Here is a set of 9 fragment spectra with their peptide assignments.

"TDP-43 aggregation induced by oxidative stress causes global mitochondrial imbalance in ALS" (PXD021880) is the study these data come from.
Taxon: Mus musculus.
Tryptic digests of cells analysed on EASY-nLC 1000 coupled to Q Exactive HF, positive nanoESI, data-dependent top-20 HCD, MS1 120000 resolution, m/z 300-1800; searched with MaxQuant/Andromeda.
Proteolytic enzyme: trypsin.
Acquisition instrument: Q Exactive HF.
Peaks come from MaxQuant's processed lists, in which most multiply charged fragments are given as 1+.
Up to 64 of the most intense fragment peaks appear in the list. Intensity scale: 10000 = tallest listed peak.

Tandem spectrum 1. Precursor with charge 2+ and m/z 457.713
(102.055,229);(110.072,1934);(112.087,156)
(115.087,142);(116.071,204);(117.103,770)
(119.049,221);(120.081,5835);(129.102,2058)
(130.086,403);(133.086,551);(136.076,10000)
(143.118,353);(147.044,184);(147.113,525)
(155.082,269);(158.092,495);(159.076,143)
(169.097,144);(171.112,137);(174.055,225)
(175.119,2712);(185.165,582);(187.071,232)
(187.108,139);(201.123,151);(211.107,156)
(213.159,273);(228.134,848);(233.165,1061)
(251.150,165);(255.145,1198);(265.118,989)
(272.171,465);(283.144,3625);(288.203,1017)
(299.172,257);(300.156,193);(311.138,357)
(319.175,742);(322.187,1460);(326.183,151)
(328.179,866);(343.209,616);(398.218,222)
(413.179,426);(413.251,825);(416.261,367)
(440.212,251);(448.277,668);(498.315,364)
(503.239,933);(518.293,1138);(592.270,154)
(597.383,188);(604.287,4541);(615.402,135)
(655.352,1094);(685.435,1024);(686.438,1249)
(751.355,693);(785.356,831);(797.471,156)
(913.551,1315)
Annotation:
mz,ion
175.119,y1 +R
272.171,y2 +P
343.209,y3 +A
503.239,y4 +C(cam)
604.287,y5 +T
751.355,y6 +F
311.138,b2 +YF
158.092,y1-NH3
255.145,y2-NH3
326.183,y3-NH3
283.144,a2
169.097,int(AP)
112.087,immonium R-NH3
120.081,immonium F
136.076,immonium Y
Interpretation: YFTC(cam)APR - 0.99

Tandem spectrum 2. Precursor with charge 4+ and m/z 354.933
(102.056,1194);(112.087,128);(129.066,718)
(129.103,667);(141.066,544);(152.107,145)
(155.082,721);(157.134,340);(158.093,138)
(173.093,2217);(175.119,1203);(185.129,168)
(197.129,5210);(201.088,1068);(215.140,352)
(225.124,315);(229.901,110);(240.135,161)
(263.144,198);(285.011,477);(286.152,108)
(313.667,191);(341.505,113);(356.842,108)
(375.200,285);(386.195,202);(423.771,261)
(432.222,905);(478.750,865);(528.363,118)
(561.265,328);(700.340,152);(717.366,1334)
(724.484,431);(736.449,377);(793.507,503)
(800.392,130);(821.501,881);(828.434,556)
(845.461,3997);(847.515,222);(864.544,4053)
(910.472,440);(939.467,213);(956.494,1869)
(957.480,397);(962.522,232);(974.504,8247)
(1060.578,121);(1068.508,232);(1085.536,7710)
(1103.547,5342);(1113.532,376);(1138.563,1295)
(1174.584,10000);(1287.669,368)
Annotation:
mz,ion
175.119,y1 +R
375.200,y3 +AE
432.222,y4 +G
561.265,y5 +E
717.366,y6 +R
845.461,y7 +K
974.504,y8 +E
1103.547,y9 +E
1174.584,y10 +A
1287.669,y11 +L
158.093,y1-NH3
286.152,y2-H2O
828.434,y7-NH3
956.494,y8-H2O
957.480,y8-NH3
478.750,y8-H2O++
1085.536,y9-H2O
225.124,b2-H2O
102.056,a1
215.140,a2
129.066,int(GA)
157.134,int(LA-CO)
173.093,int(AE-CO)
185.129,int(LA)
201.088,int(AE)
112.087,immonium R-NH3
Interpretation: ELAEEKREGAER - 0.99

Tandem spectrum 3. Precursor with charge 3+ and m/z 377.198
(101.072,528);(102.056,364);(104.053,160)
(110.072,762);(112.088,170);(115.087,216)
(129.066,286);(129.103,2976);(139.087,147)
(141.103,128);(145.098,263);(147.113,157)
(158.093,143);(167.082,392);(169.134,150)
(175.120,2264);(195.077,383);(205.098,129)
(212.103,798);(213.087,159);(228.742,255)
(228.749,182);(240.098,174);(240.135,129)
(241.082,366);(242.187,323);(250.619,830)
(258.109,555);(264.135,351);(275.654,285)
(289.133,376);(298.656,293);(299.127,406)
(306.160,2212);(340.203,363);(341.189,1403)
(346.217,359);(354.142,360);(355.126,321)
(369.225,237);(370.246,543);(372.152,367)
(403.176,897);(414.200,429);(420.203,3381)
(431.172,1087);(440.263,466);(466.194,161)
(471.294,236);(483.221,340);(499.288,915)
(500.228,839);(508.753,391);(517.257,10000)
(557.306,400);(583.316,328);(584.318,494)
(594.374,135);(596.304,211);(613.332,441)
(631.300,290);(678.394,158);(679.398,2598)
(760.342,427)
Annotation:
mz,ion
175.120,y1 +R
306.160,y2 +M
420.203,y3 +N
517.257,y4 +P
631.300,y5 +N
760.342,y6 +E
508.753,y8++ +KQ
242.187,b2 +LK
370.246,b3 +Q
499.288,b4 +E
613.332,b5 +N
158.093,y1-NH3
289.133,y2-NH3
403.176,y3-NH3
500.228,y4-NH3
250.619,y4-NH3++
596.304,b5-NH3
298.656,b5-NH3++
471.294,a4
212.103,int(NP)
240.098,int(QE-H2O)
258.109,int(QE)
354.142,int(QEN-H2O)
372.152,int(QEN)
101.072,immonium Q
102.056,immonium E
104.053,immonium M
112.088,immonium R-NH3
Interpretation: LKQENPNMR - 0.99

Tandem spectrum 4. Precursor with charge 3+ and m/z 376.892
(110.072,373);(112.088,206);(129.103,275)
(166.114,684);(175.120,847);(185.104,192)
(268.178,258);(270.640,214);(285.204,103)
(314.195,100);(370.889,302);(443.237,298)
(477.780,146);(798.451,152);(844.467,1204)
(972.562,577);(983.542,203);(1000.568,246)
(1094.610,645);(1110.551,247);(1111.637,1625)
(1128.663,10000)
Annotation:
mz,ion
175.120,y1 +R
166.114,y2++ +R
798.451,b7
477.780,b8++ +R
314.195,y2-NH3
370.889,prec-H2O+++
1128.663,prec
112.088,immonium R-NH3
Interpretation: TARVQEIRR - 0.90

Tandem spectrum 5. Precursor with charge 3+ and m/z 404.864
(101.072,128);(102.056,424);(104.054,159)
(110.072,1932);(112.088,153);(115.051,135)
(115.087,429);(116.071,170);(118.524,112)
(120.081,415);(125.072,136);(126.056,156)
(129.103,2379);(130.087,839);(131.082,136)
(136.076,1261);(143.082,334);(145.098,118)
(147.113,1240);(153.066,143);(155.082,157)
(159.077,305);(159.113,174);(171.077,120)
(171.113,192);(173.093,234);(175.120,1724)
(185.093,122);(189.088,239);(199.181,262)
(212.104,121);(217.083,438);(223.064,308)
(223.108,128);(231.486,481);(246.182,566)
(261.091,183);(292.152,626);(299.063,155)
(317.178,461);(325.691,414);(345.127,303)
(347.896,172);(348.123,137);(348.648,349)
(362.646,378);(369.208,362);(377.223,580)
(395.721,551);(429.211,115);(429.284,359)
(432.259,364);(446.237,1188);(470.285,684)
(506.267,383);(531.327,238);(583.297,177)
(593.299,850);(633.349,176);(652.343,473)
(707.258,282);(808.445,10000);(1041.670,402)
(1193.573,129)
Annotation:
mz,ion
147.113,y1 +K
246.182,y2 +V
377.223,y3 +M
506.267,y4 +E
593.299,y5 +S
173.093,b3++ +TKD
129.103,y1-H2O
130.087,y1-NH3
102.056,immonium E
104.054,immonium M
Interpretation: TKDSSTSEMVK - 0.90

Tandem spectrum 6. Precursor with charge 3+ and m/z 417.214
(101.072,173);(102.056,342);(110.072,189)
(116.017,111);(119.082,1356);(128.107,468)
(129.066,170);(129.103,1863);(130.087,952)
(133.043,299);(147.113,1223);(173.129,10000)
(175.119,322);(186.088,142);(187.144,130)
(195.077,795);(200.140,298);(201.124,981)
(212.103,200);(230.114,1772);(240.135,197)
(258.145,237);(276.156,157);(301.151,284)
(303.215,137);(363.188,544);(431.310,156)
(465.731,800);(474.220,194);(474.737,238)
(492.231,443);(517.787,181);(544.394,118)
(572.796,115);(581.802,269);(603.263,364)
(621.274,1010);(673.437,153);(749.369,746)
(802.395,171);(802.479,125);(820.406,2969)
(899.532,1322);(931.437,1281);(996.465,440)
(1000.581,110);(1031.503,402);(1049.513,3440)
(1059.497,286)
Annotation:
mz,ion
147.113,y1 +K
276.156,y2 +E
363.188,y3 +S
492.231,y4 +E
621.274,y5 +E
749.369,y6 +K
820.406,y7 +A
474.737,y8++ +Q
1049.513,y9 +T
581.802,y10++ +L
201.124,b2 +SL
129.103,y1-H2O
130.087,y1-NH3
258.145,y2-H2O
474.220,y4-H2O
603.263,y5-H2O
802.395,y7-H2O
931.437,y8-NH3
465.731,y8-H2O++
1031.503,y9-H2O
572.796,y10-H2O++
173.129,a2
200.140,int(AK)
212.103,int(TQ-H2O)
230.114,int(TQ)
301.151,int(TQA)
101.072,immonium Q
102.056,immonium E
Interpretation: SLTQAKEESEK - 0.99

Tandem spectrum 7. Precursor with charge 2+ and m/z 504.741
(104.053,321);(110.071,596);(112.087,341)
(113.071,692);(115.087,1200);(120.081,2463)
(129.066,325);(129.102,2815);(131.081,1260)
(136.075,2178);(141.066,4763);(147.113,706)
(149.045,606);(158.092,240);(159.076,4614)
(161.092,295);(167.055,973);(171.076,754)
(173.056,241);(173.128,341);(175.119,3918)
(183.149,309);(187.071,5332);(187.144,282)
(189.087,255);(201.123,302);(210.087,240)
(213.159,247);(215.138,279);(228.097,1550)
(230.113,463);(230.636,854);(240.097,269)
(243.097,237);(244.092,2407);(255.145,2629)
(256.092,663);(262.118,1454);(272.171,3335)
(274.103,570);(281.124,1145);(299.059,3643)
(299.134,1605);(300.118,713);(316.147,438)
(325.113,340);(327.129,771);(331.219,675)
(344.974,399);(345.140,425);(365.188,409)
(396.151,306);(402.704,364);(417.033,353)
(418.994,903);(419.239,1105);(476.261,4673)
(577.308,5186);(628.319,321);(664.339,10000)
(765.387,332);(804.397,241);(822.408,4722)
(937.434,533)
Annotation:
mz,ion
175.119,y1 +R
272.171,y2 +P
419.239,y3 +F
476.261,y4 +G
577.308,y5 +T
664.339,y6 +S
765.387,y7 +T
822.408,y8 +G
937.434,y9 +D
187.071,b2 +AD
244.092,b3 +G
345.140,b4 +T
158.092,y1-NH3
255.145,y2-NH3
804.397,y8-H2O
402.704,y8-H2O++
327.129,b4-H2O
159.076,a2
161.092,int(TS-CO)
171.076,int(TS-H2O)
173.056,int(DG)
189.087,int(TS)
256.092,int(DGT-H2O)
274.103,int(DGT)
112.087,immonium R-NH3
120.081,immonium F
Interpretation: ADGTSTGFPR - 0.99

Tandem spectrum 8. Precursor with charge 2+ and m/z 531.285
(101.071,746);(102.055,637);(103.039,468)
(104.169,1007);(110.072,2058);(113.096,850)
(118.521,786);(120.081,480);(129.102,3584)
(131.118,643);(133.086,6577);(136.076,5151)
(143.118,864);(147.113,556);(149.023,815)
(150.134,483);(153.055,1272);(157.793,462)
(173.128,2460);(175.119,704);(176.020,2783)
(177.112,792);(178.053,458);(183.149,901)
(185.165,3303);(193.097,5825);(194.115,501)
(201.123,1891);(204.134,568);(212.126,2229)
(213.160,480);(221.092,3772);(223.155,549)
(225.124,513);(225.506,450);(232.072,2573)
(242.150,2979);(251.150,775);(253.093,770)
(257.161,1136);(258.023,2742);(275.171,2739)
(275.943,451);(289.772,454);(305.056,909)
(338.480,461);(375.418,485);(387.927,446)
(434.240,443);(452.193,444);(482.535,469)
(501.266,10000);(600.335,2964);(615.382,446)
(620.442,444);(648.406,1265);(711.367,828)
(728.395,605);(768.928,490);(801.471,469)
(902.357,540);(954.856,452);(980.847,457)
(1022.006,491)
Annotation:
mz,ion
147.113,y1 +K
275.171,y2 +Q
501.266,y4 +PE
600.335,y5 +V
728.395,y6 +Q
221.092,b2 +GY
129.102,y1-H2O
257.161,y2-H2O
711.367,y6-NH3
193.097,a2
101.071,immonium Q
102.055,immonium E
136.076,immonium Y
Interpretation: GYIQVPEQK - 0.99

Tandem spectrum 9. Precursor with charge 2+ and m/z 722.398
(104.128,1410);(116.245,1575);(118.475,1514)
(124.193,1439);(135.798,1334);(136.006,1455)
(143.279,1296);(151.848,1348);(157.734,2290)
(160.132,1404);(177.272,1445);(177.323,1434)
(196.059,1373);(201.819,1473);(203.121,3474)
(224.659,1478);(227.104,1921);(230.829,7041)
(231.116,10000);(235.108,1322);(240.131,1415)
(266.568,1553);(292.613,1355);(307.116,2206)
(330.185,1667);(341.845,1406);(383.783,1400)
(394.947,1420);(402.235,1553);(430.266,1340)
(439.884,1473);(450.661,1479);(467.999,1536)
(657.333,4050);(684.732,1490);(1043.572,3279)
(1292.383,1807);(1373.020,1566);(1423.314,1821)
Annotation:
mz,ion
402.235,y4
1043.572,y11
231.116,b2 +VM
330.185,b3 +V
203.121,a2
Interpretation: VMVAPLSGSVTPGTK - 0.90